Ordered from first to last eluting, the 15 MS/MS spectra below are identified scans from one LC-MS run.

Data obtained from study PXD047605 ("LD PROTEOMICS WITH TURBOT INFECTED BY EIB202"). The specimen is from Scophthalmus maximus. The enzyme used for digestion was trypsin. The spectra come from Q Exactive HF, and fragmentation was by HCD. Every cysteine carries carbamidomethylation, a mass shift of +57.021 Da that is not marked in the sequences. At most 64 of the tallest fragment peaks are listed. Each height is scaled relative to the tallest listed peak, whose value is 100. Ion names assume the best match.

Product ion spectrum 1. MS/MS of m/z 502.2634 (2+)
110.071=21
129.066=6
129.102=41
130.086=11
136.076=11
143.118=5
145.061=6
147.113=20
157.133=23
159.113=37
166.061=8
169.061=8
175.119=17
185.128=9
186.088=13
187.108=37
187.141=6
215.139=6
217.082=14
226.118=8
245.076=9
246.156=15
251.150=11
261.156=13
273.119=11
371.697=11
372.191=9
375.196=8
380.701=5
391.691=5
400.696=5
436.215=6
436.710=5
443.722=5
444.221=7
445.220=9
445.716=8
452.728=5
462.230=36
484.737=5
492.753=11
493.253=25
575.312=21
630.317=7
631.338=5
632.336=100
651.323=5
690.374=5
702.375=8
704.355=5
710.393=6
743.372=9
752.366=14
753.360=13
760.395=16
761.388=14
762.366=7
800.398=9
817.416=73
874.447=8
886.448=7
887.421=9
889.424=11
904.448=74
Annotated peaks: 175.12 y1, 246.16 y2, 375.20 y3, 462.23 y4, 575.31 y5, 632.34 y6, 760.40 y7, 380.70 y7^2+, 817.42 y8, 904.45 y9, 452.73 y9^2+, 187.11 b2, 372.19 b4, 444.22 y4-18, 743.37 y7-17, 371.70 y7-18^2+, 400.70 y8-17^2+, 887.42 y9-17, 443.72 y9-18^2+, 226.12 b3-18, 159.11 a2, 493.25 p-18^2+, 145.06 internal-SG, 186.09 internal-GQ, 217.08 internal-SE, 273.12 internal-SGQ
Assignment: VSGQGLSEAR (high)

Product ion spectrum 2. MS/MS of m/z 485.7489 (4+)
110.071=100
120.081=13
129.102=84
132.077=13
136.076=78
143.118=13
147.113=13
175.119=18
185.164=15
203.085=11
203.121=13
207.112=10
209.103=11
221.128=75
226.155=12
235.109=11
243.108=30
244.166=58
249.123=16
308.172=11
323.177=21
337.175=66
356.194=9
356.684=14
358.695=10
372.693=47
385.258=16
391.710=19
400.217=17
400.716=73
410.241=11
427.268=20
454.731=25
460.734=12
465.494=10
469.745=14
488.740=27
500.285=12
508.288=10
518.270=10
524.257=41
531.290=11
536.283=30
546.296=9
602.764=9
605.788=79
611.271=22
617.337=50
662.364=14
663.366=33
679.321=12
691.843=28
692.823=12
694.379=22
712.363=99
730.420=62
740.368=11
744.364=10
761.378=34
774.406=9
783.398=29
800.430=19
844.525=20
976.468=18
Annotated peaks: 147.11 y1, 244.17 y2, 323.18 y8^3+, 691.84 y11^2+, 427.27 b4, 611.27 b10^2+, 129.10 y1-18, 226.16 y2-18, 410.24 b4-17, 602.76 b10-17^2+, 110.07 Imm-H, 136.08 Imm-Y
Assignment: KINAMYDHTM[Oxidation]YALKPK (fairly high)

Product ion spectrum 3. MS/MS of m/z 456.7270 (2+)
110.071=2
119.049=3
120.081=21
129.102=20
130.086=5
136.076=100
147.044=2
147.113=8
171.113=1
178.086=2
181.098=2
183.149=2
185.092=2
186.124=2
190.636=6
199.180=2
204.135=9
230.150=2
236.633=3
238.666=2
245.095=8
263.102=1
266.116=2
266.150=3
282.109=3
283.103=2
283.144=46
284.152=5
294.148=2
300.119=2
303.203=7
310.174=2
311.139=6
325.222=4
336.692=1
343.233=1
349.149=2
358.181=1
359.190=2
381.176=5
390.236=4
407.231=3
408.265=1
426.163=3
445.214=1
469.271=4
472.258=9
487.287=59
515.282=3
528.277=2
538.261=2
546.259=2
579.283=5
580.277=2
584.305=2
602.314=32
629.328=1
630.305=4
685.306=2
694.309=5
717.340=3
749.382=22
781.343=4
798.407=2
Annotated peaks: 147.11 y1, 204.14 y2, 303.20 y3, 390.24 y4, 487.29 y5, 602.31 y6, 749.38 y7, 311.14 b2, 426.16 b3, 129.10 y1-18, 130.09 y1-17, 186.12 y2-18, 469.27 y5-18, 584.31 y6-18, 283.14 a2, 185.09 internal-PS, 263.10 internal-FD, 282.11 internal-DPS-18, 300.12 internal-DPS, 120.08 Imm-F, 136.08 Imm-Y
Assignment: YFDPSVGK (high)
Further peaks fit a co-eluting peptide: KVPM[Oxidation]LSDGDLM[Oxidation]K/3 at m/z 455.90, with 294.15 y2, 325.22 b3, 407.23 y3, 472.26 b4, 579.28 y5, 694.31 y6, 781.34 y7

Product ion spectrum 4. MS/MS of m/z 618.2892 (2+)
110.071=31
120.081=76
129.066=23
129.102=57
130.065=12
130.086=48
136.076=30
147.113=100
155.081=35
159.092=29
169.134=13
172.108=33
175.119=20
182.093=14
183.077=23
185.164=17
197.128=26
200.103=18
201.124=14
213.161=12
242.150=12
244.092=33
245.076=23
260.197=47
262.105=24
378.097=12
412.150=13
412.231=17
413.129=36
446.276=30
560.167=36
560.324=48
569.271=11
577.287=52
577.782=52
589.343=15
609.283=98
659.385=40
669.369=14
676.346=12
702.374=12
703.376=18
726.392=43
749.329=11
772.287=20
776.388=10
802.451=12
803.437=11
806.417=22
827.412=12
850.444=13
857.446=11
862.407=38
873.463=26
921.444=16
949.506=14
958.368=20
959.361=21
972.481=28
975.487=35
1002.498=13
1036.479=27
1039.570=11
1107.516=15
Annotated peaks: 147.11 y1, 260.20 y2, 446.28 y3, 560.32 y4, 659.39 y5, 806.42 y6, 921.44 y7, 1036.48 y8, 1107.52 y9, 200.10 b2, 129.10 y1-18, 130.09 y1-17, 857.45 y7-64, 972.48 y8-64, 182.09 b2-18, 183.08 b2-17, 412.15 b4-18, 413.13 b4-17, 560.17 b5-17, 772.29 b7-18, 958.37 b8-18, 959.36 b8-17, 172.11 a2, 609.28 p-18^2+, 378.10 internal-DDM[Oxidation], 159.09 Imm-W
Assignment: QADDM[Oxidation]VNWLK (high)

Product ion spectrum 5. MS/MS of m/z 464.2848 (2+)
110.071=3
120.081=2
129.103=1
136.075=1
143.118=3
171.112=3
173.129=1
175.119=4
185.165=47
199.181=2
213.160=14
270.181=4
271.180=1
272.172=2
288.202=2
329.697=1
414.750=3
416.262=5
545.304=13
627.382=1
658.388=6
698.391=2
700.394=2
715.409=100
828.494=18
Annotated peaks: 175.12 y1, 288.20 y2, 416.26 y3, 545.30 y4, 658.39 y5, 329.70 y5^2+, 715.41 y6, 828.49 y7, 414.75 y7^2+, 213.16 b2, 270.18 b3, 271.18 y2-17, 185.17 a2, 143.12 internal-LG-28, 171.11 internal-LG
Assignment: VLGLEQLR (high)

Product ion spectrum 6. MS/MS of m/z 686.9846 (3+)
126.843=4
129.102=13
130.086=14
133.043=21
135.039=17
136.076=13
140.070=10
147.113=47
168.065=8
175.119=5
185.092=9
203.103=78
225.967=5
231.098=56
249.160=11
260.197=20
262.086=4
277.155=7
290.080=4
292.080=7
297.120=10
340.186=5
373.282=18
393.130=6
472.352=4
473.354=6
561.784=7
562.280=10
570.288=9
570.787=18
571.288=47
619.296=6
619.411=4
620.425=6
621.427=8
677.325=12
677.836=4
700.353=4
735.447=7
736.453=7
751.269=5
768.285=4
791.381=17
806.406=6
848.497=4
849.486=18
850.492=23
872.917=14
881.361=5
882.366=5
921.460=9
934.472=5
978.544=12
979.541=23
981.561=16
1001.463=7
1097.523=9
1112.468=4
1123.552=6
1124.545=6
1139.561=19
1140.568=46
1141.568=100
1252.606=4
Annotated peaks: 175.12 y1, 700.35 y5, 1001.46 y7, 619.30 y9^2+, 791.38 y13^2+, 872.92 y14^2+, 297.12 b3-18, 136.08 Imm-Y
Assignment: EGQYGSSLHVWDWTTHR (fairly high)

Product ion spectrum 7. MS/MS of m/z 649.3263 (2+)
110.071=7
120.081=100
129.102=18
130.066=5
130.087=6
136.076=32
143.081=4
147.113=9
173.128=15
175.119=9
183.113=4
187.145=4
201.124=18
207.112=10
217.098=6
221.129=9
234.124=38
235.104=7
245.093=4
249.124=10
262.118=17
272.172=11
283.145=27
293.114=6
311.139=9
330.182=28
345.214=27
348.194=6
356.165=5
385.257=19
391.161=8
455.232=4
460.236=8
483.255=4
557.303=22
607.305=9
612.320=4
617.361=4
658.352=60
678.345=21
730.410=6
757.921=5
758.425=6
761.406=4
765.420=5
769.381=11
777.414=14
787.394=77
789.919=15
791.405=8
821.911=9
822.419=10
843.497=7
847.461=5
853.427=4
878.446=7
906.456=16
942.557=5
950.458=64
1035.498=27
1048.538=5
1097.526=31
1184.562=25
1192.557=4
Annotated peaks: 175.12 y1, 272.17 y2, 385.26 y3, 557.30 y5, 658.35 y6, 787.39 y7, 950.46 y8, 1097.53 y9, 1184.56 y10, 201.12 b2, 348.19 b3, 483.26 y4-17, 769.38 y7-18, 183.11 b2-18, 330.18 b3-18, 173.13 a2, 283.15 internal-FY-28, 293.11 internal-YE, 311.14 internal-FY, 120.08 Imm-F, 136.08 Imm-Y
Assignment: LSFYETGDLPR (high)
Further peaks fit a co-eluting peptide: NFEEVAFDPTK/2 at m/z 648.80, with 147.11 y1, 262.12 b2, 345.21 y3, 391.16 b3, 607.31 y5, 678.35 y6, 777.41 y7, 906.46 y8, 1035.50 y9

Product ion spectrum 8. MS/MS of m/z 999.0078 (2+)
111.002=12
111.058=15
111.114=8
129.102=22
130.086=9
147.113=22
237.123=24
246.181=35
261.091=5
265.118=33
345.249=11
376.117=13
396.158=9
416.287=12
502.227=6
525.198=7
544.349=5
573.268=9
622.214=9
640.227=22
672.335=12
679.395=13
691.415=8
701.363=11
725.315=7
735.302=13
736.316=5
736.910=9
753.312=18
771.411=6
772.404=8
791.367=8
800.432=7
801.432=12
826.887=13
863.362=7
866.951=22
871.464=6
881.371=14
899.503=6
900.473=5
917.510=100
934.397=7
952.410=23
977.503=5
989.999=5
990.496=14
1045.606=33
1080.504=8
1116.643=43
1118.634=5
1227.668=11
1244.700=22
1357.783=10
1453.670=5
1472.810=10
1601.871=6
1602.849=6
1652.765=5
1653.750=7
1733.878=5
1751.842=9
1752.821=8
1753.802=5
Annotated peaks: 147.11 y1, 246.18 y2, 345.25 y3, 416.29 y4, 544.35 y5, 691.42 y6, 917.51 y8, 1045.61 y9, 1116.64 y10, 1244.70 y11, 1357.78 y12, 679.40 y12^2+, 1472.81 y13, 736.91 y13^2+, 801.43 y14^2+, 866.95 y15^2+, 265.12 b2, 396.16 b3, 525.20 b4, 640.23 b5, 753.31 b6, 881.37 b7, 952.41 b8, 1080.50 b9, 1453.67 b12, 791.37 b13^2+, 1652.77 b14, 826.89 b14^2+, 1751.84 b15, 129.10 y1-18, 130.09 y1-17, 899.50 y8-18, 1227.67 y11-17, 622.21 b5-18, 735.30 b6-18, 863.36 b7-18, 934.40 b8-18, 237.12 a2, 725.32 a6, 990.00 p-18^2+, 990.50 p-17^2+, 261.09 internal-ME, 376.12 internal-MED, 502.23 internal-PEFQ, 573.27 internal-PEFQA, 672.34 internal-PEFQAV
Assignment: TYMEDLQAKPEFQAVVK (high)

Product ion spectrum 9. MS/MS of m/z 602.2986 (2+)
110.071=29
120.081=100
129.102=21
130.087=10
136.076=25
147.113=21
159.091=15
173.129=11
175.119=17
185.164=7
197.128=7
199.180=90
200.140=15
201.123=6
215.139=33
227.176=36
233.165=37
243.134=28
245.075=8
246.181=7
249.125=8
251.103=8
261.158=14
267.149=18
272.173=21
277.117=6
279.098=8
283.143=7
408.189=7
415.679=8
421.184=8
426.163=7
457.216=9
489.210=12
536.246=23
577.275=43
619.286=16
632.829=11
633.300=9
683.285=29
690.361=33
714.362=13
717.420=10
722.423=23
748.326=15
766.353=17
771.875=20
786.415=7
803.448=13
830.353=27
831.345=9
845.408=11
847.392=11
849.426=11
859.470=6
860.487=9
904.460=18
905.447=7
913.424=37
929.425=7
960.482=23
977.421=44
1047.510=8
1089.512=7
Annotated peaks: 147.11 y1, 261.16 y2, 408.19 y3, 536.25 y5, 683.29 y6, 830.35 y7, 415.68 y7^2+, 977.42 y8, 489.21 y8^2+, 227.18 b2, 129.10 y1-18, 130.09 y1-17, 619.29 y6-64, 766.35 y7-64, 913.42 y8-64, 457.22 y8-64^2+, 199.18 a2, 120.08 Imm-F
Assignment: LIFFM[Oxidation]GAM[Oxidation]NK (fairly high)
Further peaks fit a co-eluting peptide: GTDELLGVMDR/2 at m/z 603.30, with 175.12 y1, 421.18 y3, 577.28 y5, 690.36 y6, 803.45 y7, 1047.51 y9

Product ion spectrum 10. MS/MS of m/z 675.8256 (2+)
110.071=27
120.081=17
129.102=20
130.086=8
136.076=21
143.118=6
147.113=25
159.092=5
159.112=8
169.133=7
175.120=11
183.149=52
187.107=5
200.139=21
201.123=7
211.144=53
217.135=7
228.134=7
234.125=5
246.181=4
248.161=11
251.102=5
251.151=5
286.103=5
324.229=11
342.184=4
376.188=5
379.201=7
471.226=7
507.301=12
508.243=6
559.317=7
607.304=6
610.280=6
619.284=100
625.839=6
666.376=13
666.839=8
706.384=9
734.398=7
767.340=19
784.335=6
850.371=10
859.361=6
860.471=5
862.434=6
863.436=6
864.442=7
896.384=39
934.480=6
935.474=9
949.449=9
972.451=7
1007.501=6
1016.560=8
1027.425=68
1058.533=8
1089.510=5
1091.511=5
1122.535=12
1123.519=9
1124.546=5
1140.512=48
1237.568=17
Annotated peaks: 147.11 y1, 248.16 y2, 379.20 y3, 508.24 y4, 767.34 y6, 896.38 y7, 1027.43 y8, 1140.51 y9, 1237.57 y10, 619.28 y10^2+, 211.14 b2, 324.23 b3, 972.45 b8, 129.10 y1-18, 130.09 y1-17, 610.28 y10-18^2+, 183.15 a2, 342.18 internal-PLM, 471.23 internal-PLME
Assignment: LPLMECVEMTK (high)

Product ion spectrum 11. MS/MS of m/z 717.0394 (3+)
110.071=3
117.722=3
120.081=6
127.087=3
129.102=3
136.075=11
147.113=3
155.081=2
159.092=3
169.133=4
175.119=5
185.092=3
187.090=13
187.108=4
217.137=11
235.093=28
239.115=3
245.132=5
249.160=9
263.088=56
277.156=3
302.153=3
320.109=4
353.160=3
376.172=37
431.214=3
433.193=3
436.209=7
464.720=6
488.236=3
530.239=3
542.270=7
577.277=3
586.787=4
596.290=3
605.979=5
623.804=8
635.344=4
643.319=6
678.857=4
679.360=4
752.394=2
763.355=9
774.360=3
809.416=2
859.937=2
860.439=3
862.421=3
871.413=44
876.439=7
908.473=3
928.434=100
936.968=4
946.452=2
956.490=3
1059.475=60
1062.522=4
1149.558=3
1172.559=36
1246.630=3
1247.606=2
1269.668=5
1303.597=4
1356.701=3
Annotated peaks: 147.11 y1, 596.29 y5, 946.45 y8, 1269.67 y11, 635.34 y11^2+, 1356.70 y12, 678.86 y12^2+, 752.39 y13^2+, 809.42 y14^2+, 859.94 y15^2+, 908.47 y16^2+, 605.98 y16^3+, 936.97 y17^2+, 277.16 b2, 129.10 y1-18, 862.42 b8-18, 249.16 a2, 110.07 Imm-H, 120.08 Imm-F, 136.08 Imm-Y, 679.36 y12^2+ isotope, 860.44 y15^2+ isotope
Assignment: LYGPTNFSPIINHVACFAK (fairly high)
Further peaks fit a co-eluting peptide: MMLMGPMTGFYR/2 at m/z 717.82, with 175.12 y1, 263.09 b2, 376.17 b3, 542.27 y4, 643.32 y5, 774.36 y6, 871.41 y7, 928.43 y8, 1059.48 y9, 1172.56 y10, 1303.60 y11

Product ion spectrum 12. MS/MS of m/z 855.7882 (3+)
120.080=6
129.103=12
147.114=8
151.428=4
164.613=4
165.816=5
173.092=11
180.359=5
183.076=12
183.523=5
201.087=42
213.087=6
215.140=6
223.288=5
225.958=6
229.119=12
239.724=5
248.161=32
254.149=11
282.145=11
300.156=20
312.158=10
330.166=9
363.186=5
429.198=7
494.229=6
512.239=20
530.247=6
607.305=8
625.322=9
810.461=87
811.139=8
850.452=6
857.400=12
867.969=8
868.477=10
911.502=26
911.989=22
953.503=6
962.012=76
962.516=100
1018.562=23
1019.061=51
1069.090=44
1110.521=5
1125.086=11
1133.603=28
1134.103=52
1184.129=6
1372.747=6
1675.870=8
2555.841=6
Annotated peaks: 147.11 y1, 248.16 y2, 363.19 y3, 810.46 y14^2+, 867.97 y15^2+, 911.50 y16^2+, 962.01 y17^2+, 1018.56 y18^2+, 1069.09 y19^2+, 1133.60 y20^2+, 201.09 b2, 300.16 b3, 429.20 b4, 530.25 b5, 129.10 y1-18, 953.50 y17-17^2+, 1125.09 y20-17^2+, 183.08 b2-18, 282.15 b3-18, 512.24 b5-18, 625.32 b6-18, 173.09 a2, 213.09 internal-DP, 215.14 internal-TI, 229.12 internal-VE, 312.16 internal-VET-18, 330.17 internal-VET, 868.48 y15^2+ isotope, 962.52 y17^2+ isotope, 1019.06 y18^2+ isotope, 1134.10 y20^2+ isotope
Assignment: EAVETITSDPLYYRPVAIALDTK (high)

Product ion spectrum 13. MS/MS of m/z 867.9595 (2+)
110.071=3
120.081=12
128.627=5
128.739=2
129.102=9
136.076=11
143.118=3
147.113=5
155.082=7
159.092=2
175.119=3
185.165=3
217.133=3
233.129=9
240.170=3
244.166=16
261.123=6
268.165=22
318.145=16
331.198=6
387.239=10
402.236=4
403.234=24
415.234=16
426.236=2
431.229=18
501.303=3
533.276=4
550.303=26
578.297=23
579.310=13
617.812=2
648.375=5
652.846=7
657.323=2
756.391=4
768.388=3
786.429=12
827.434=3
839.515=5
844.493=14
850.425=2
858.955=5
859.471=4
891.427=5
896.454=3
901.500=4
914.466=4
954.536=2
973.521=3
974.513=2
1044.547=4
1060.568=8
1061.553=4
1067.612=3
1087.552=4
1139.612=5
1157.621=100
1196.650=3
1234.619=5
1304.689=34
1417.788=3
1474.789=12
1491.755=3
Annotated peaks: 147.11 y1, 244.17 y2, 331.20 y3, 402.24 y4, 501.30 y5, 648.38 y6, 844.49 y8, 1060.57 y10, 1157.62 y11, 579.31 y11^2+, 1304.69 y12, 652.85 y12^2+, 1417.79 y13, 1474.79 y14, 786.43 y15^2+, 261.12 b2, 318.15 b3, 431.23 b4, 578.30 b5, 891.43 b8, 1087.55 b10, 1234.62 b11, 1491.76 b14, 129.10 y1-18, 1139.61 y11-18, 233.13 a2, 403.23 a4, 550.30 a5, 858.96 p-18^2+, 155.08 internal-PG, 268.17 internal-PGL, 415.23 internal-PGLF, 657.32 internal-PSEPVF, 120.08 Imm-F, 136.08 Imm-Y
Assignment: YPGLFPSEPVFVASPK (high)

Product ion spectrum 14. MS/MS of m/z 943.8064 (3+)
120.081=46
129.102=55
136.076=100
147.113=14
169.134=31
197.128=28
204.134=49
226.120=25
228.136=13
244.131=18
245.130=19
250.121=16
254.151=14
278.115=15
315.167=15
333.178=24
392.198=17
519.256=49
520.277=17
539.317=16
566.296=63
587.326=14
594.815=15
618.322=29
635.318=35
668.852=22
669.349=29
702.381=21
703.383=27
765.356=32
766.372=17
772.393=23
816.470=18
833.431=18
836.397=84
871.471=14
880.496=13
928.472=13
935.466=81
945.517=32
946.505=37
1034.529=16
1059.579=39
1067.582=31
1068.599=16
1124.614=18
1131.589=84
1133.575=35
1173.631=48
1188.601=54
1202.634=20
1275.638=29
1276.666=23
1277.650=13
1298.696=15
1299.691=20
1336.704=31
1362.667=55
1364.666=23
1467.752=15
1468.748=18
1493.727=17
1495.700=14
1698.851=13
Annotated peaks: 147.11 y1, 204.13 y2, 333.18 y3, 519.26 y4, 618.32 y5, 765.36 y6, 836.40 y7, 935.47 y8, 1034.53 y9, 1131.59 y10, 566.30 y10^2+, 1188.60 y11, 594.82 y11^2+, 1275.64 y12, 1362.67 y13, 1493.73 y14, 244.13 b2, 635.32 b5, 833.43 b7, 946.51 b8, 1059.58 b9, 1173.63 b10, 587.33 b10^2+, 1336.70 b11, 668.85 b11^2+, 1467.75 b12, 1698.85 b15, 129.10 y1-18, 315.17 y3-18, 871.47 y8-64, 1124.61 y11-64, 226.12 b2-18, 169.13 internal-PV-28, 197.13 internal-PV, 228.14 internal-IN, 245.13 internal-PF, 250.12 internal-NY-28, 254.15 internal-GPV, 278.12 internal-NY, 392.20 internal-PFF, 539.32 internal-PTLIN, 702.38 internal-PTLINY, 703.38 internal-PFFPTL, 120.08 Imm-F, 136.08 Imm-Y, 669.35 b11^2+ isotope, 1468.75 b12 isotope
Assignment: DKPFFPTLINYMSSGPVVAM[Oxidation]VWEGK (high)

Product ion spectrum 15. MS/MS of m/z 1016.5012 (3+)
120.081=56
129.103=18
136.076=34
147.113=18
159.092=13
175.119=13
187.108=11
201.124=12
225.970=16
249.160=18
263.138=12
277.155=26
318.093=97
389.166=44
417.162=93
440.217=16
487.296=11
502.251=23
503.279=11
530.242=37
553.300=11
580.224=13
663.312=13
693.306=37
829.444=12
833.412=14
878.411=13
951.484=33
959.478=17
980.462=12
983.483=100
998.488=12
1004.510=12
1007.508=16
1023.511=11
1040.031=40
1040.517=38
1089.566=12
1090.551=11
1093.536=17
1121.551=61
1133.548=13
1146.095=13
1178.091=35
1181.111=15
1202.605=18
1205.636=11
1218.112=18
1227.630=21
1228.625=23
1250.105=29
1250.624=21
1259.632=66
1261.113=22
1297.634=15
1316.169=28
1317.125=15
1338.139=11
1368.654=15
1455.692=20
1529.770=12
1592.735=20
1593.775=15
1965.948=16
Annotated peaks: 147.11 y1, 503.28 y5, 663.31 y6, 833.41 y8, 980.46 y9, 1093.54 y10, 1297.63 y12, 1368.65 y13, 1455.69 y14, 1592.74 y15, 878.41 y16^2+, 1965.95 y18, 983.48 y18^2+, 1040.03 y19^2+, 1121.55 y20^2+, 1178.09 y21^2+, 1259.63 y22^2+, 1316.17 y23^2+, 318.09 b3, 417.16 b4, 530.24 b5, 693.31 b6, 129.10 y1-18, 951.48 y18-64^2+, 1146.10 y21-64^2+, 1227.63 y22-64^2+, 1250.62 y22-18^2+, 389.17 a4, 502.25 a5, 249.16 internal-IY-28, 277.16 internal-IY, 440.22 internal-YIY, 553.30 internal-IYIY, 120.08 Imm-F, 136.08 Imm-Y
Assignment: SDDVIYIYLPLYHSAGFLM[Oxidation]GLCGAIDK (high)